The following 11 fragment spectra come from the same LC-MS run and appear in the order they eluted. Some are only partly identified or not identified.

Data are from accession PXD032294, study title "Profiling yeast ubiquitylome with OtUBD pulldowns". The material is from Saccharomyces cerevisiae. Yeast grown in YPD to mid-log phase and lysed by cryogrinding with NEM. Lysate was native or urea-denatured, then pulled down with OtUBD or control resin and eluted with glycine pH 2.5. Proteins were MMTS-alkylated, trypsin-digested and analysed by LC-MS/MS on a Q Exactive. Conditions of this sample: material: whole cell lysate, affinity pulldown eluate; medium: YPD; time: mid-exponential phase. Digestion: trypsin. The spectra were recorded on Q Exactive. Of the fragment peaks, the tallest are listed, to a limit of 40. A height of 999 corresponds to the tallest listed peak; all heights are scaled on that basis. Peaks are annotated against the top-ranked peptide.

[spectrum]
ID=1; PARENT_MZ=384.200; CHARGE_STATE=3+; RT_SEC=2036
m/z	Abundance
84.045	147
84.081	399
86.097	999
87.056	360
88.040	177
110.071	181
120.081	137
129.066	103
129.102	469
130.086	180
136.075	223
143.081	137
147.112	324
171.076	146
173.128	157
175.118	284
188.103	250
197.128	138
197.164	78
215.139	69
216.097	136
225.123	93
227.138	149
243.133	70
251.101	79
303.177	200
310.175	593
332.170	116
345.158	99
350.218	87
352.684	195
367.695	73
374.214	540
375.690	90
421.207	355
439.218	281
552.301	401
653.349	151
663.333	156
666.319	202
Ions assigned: nothing assigned
Proposed peptide: no peptide assigned

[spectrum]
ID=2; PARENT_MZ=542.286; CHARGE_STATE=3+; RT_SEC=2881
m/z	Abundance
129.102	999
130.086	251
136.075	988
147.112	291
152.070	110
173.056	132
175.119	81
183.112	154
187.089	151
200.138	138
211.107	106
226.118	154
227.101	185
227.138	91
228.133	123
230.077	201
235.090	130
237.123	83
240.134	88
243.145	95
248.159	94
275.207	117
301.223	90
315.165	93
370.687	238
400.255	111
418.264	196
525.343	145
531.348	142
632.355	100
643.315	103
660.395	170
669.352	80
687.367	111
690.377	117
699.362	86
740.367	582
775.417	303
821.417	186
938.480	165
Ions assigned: nothing assigned
Proposed peptide: unassigned

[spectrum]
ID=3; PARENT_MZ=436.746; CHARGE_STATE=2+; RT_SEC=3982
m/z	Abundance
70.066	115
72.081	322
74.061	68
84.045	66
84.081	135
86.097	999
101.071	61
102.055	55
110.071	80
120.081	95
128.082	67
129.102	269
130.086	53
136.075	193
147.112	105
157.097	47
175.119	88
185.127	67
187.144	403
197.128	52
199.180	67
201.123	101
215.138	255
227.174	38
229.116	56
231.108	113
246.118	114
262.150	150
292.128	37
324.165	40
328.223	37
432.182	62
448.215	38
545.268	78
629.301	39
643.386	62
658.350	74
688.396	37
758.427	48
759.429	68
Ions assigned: nothing assigned
Proposed peptide: unknown

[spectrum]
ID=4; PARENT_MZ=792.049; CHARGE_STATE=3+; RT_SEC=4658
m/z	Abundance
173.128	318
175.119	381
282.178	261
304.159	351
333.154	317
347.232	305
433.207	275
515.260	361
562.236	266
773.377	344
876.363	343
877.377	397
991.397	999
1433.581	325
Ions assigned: y1+ at 175.12; y2+ at 304.16; y3+ at 433.21; y4+ at 562.24; y7+ at 876.36; y8+ at 991.40; y12+ at 1433.58
Proposed peptide: KAIEEELKAEELDENAEEER (strong)

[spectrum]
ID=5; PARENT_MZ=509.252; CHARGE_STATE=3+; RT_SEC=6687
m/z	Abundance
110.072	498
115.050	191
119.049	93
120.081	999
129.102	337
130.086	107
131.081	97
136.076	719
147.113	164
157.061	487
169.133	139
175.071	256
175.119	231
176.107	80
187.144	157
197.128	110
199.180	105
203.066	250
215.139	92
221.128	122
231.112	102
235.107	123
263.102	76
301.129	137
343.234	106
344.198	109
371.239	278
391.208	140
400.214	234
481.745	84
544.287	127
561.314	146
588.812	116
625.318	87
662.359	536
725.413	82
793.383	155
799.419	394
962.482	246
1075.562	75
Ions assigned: nothing assigned
Proposed peptide: not identified

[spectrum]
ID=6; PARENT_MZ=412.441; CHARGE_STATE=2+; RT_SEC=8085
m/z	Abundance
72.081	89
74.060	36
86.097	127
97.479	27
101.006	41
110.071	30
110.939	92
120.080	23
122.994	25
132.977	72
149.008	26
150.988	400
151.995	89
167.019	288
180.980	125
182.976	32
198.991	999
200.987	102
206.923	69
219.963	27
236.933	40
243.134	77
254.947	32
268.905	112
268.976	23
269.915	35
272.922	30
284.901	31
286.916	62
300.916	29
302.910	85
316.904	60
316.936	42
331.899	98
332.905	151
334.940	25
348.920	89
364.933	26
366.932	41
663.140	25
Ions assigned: nothing assigned
Proposed peptide: no peptide assigned

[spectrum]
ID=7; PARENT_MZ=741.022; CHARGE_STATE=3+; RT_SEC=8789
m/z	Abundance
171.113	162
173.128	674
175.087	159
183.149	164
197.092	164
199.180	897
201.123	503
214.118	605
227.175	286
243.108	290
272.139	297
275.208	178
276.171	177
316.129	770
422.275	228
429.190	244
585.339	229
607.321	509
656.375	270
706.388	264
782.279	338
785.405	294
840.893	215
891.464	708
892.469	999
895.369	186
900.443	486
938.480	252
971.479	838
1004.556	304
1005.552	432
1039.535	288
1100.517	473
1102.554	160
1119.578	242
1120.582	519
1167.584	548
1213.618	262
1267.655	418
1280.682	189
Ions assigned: nothing assigned
Proposed peptide: unidentified
Several fragments fit a peptide of similar m/z: VNFDLGQVGEVFR [z=2] - b2+ at 214.12; y5+ at 607.32; y6+ at 706.39; y8+ at 891.46; y9+ at 1004.56; y10+ at 1119.58

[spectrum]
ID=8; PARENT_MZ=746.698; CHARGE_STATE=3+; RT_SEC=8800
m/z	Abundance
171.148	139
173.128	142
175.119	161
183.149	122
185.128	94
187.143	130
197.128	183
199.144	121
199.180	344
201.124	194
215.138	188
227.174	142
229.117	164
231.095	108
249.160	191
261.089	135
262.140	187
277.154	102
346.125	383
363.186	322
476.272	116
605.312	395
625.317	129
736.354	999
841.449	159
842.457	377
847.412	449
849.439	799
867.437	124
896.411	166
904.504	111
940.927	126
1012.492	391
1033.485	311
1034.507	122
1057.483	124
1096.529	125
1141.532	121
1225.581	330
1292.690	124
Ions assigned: nothing assigned
Proposed peptide: none found
Several fragments fit a peptide of similar m/z: ILNHM(ox)IETGAEYIMELTDK [z=3] - b2+ at 227.17; y2+ at 262.14; y3+ at 363.19; y4+ at 476.27; y5+ at 605.31; b5+ at 625.32; y6+ at 736.35; y7+ at 849.44; b7+ at 867.44; b11+ at 1225.58

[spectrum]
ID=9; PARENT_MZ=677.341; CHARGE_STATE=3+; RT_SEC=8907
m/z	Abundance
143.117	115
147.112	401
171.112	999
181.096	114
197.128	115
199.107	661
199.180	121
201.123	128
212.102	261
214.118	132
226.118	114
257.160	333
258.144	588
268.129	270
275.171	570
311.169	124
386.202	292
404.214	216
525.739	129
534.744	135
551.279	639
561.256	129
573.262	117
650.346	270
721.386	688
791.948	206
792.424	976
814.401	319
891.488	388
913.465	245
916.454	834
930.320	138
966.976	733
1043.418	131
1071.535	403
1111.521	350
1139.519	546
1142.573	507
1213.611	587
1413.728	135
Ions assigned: nothing assigned
Proposed peptide: unidentified

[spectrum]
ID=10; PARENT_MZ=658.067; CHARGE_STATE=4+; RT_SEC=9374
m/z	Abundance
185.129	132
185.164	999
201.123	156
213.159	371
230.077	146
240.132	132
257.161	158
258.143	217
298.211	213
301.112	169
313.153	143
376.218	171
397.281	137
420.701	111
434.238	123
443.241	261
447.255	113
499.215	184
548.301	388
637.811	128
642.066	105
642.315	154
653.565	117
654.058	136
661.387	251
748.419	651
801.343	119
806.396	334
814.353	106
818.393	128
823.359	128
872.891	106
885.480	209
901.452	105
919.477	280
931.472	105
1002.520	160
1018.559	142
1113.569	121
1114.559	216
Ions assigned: nothing assigned
Proposed peptide: none found

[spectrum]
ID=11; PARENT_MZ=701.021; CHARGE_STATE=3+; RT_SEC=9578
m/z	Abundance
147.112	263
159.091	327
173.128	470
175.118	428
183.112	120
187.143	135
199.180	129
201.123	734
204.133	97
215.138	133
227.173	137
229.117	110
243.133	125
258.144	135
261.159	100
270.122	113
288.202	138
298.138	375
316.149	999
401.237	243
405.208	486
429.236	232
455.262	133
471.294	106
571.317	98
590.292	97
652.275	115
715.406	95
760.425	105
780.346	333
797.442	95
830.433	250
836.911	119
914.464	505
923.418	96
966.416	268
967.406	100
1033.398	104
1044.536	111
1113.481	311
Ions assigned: y1+ at 147.11; y2+ at 204.13; y4+ at 405.21; y15++ at 836.91; b2+ at 201.12; b3+ at 316.15; b4+ at 429.24; b2-H2O+ at 183.11; b3-H2O+ at 298.14; a2+ at 173.13; a4+ at 401.24; internal LT-CO at 187.14; internal II-CO at 199.18; internal LT at 215.14; internal II at 227.17; internal DI at 229.12; internal IE at 243.13
Proposed peptide: LSDIIEDLTHEAM(ox)VISNGK (strong)